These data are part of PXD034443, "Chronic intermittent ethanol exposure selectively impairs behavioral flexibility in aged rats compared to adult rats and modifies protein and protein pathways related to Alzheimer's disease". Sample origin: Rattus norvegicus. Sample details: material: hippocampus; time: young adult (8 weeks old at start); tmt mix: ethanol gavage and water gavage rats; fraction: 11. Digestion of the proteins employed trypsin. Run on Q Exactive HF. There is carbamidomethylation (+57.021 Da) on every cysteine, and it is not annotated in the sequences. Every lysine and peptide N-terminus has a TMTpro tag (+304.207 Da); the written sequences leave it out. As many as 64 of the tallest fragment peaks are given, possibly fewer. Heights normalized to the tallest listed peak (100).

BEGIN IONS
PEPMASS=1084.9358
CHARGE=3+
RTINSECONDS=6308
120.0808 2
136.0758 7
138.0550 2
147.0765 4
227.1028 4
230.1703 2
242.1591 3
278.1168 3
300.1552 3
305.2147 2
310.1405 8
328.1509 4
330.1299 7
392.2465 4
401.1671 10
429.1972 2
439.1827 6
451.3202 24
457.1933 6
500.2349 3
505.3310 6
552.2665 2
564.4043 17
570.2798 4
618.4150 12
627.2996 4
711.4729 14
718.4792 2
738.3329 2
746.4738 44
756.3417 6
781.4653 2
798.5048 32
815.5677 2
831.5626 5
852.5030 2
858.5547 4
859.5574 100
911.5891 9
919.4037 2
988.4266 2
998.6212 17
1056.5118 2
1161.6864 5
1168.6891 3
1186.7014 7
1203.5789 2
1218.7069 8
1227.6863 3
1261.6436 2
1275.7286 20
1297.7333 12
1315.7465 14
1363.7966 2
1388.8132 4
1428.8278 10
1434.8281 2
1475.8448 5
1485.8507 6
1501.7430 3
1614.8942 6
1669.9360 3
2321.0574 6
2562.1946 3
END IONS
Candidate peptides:
1) SILQLPETELGEYSLGGYSISFLK, probability 99%
Modifications: only the fixed ones; Molecular formula: C138[13C]14H240N28[15N]4O45; Monoisotopic mass: 3251.7826 Da; Mass error: +0.9 ppm; Matched intensity: 83%; Protein: Ubiquitin-like 7 (Ubl7, A0A8I5ZWS3); Organism: Rattus norvegicus; Residues whose order the peaks leave open: P6-T8
Peak assignments: immonium F = 120.0808, immonium Y = 136.0758, int(PE) = 227.1028, int(ELG) = 300.1552, whole tag = 305.2147, int(PET-18) = 310.1405, int(PET) = 328.1509, b1 = 392.2465, int(ELGE) = 429.1972, y1 = 451.3202, int(PETE) = 457.1933, b2 = 505.3310, y2 = 564.4043, int(PETEL) = 570.2798, b3 = 618.4150, int(PETELG) = 627.2996, y3 = 711.4729, a4 = 718.4792, b4 = 746.4738, y4 = 798.5048, a5 = 831.5626, b5 = 859.5574, y5 = 911.5891, y6 = 998.6212, y7 = 1161.6864, b8-18 = 1168.6891, b8 = 1186.7014, y8 = 1218.7069, y9 = 1275.7286, b9-18 = 1297.7333, b9 = 1315.7465, y10 = 1388.8132, b10 = 1428.8278, y11 = 1475.8448, b11 = 1485.8507, b12 = 1614.8942